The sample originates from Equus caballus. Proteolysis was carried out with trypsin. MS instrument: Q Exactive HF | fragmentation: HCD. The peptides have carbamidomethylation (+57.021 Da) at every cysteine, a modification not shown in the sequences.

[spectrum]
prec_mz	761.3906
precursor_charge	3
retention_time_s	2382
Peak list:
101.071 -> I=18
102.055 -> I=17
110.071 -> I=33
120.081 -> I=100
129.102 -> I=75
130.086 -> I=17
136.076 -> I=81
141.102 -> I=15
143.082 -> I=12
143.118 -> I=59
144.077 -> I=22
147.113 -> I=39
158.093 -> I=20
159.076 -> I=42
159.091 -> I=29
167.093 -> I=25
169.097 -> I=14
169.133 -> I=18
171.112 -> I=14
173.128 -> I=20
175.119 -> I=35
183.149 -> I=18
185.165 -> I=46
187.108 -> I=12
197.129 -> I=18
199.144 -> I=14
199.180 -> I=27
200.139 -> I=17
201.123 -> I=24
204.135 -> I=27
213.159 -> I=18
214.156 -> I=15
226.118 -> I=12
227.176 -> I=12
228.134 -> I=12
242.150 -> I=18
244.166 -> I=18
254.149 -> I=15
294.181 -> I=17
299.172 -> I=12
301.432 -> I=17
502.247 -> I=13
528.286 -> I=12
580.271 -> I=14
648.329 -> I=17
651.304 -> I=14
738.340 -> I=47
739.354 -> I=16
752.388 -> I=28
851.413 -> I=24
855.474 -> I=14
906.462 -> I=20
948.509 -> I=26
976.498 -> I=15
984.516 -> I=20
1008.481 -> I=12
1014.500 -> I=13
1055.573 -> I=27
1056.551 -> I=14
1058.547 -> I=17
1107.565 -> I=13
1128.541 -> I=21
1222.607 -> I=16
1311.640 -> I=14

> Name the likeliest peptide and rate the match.
FPNRLNLEAVNYLSANGDFK
Chance of being right: 99%

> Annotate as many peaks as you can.
ion	m/z
y1	147.113
y2	294.181
y5	580.271
y6	651.304
y7	738.340
y8	851.413
y9	1014.500
y10	1128.541
b7	855.474
b8	984.516
b9	1055.573
b9^2	528.286
y1-H2O	129.102
y1-NH3	130.086
imm(E)	102.055
imm(F)	120.081
imm(Y)	136.076

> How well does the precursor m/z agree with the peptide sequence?
Theoretical m/z 761.3903; mass error +0.4 ppm.